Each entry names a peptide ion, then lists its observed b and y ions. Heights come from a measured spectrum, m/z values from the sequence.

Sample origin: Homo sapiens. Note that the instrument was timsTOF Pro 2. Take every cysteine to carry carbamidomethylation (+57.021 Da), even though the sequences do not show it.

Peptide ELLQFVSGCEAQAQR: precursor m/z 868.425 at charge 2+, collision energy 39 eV
243.1339 762 b2
356.2180 542 b3
484.2766 982 b4
502.2732 880 y4
573.3104 457 y5
702.3529 880 y6
730.4134 169 b6
862.3836 999 y7
919.4050 796 y8
1006.4371 203 y9
1252.5739 610 y11

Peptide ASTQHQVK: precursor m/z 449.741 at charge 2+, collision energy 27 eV
374.2398 410 y3
511.2987 715 y4
525.2416 337 b5
639.3573 999 y5
653.3002 442 b6
740.4050 558 y6
752.3686 231 b7
827.4370 252 y7

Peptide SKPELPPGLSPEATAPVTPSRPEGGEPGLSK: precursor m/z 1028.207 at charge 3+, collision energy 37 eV
501.3031 695 y5
555.3137 999 b5
652.3665 362 b6
655.8386 405 y13^2+
738.3907 304 b15^2+
744.3887 333 y8
804.4230 753 y16^2+
1264.6532 145 y26^2+

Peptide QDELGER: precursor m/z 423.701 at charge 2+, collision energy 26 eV
244.0928 135 b2
304.1616 346 y2
361.1830 999 y3
373.1354 82 b3
474.2671 565 y4
603.3097 811 y5
672.2835 58 b6
718.3366 344 y6

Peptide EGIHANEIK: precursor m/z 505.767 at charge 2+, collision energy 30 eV
260.1969 749 y2
437.2143 444 b4
503.2824 620 y4
508.2514 324 b5
574.3195 999 y5
622.2944 231 b6
711.3784 490 y6
751.3369 537 b7
864.4210 231 b8
881.4839 287 y8

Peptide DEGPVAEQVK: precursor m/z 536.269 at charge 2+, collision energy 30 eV
245.0768 66 b2
246.1812 138 y2
302.0983 269 b3
374.2398 557 y3
399.1510 168 b4
503.2824 155 y4
569.2566 132 b6
574.3195 999 y5
673.3879 939 y6
698.2991 263 b7
770.4407 532 y7
826.3577 132 b8
827.4622 562 y8

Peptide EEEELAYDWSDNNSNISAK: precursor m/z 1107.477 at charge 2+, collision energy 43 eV
305.1819 680 y3
418.2660 999 y4
517.1777 304 b4
532.3090 666 y5
619.3409 449 y6
630.2617 680 b5
701.2988 666 b6
864.3622 565 b7
962.4537 304 y9
979.3891 304 b8
1049.4858 174 y10
1584.6925 159 y14

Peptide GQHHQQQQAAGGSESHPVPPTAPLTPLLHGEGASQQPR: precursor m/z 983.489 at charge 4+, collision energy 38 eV
323.1462 999 b3
615.3209 230 y5
834.8647 500 b16^2+
929.4435 192 y9
932.9253 807 b18^2+
1034.0527 577 y20^2+
1043.4766 192 b9
1066.5024 749 y10
1080.5020 807 b21^2+

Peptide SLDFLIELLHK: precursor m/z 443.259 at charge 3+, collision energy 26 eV
201.1234 737 b2
284.1717 377 y2
316.1503 999 b3
463.2187 369 b4
506.8131 385 y8^2+
510.3398 459 y4
564.3266 295 y9^2+
639.3824 270 y5
752.4665 221 y6
865.5505 336 y7

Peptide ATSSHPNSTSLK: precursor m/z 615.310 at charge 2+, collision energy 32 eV
260.1241 675 b3
347.2289 290 y3
448.2766 297 y4
484.2150 999 b5
535.3086 419 y5
649.3515 317 y6
695.3107 88 b7
746.4043 425 y7
782.3428 351 b8
883.3904 67 b9
883.4632 155 y8
970.4225 412 b10
970.4952 405 y9
1057.5272 88 y10
1083.5065 74 b11

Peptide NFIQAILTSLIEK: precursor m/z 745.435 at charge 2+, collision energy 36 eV
262.1186 999 b2
375.2027 537 b3
502.3235 328 y4
503.2613 313 b4
574.2984 477 b5
687.3824 343 b6
690.4033 388 y6
803.4873 328 y7
916.5714 164 y8
987.6085 775 y9
1115.6670 149 y10
1228.7511 388 y11

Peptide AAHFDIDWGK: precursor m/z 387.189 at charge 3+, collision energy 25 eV
280.1404 615 b3
390.2136 907 y3
427.2088 184 b4
505.2405 999 y4
509.2431 722 y8^2+
542.2358 553 b5
618.3246 384 y5
655.3198 722 b6
733.3515 169 y6

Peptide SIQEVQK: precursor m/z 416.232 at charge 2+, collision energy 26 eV
275.1714 119 y2
329.1819 135 b3
374.2398 150 y3
458.2245 46 b4
503.2824 230 y4
557.2930 131 b5
631.3409 999 y5
744.4250 85 y6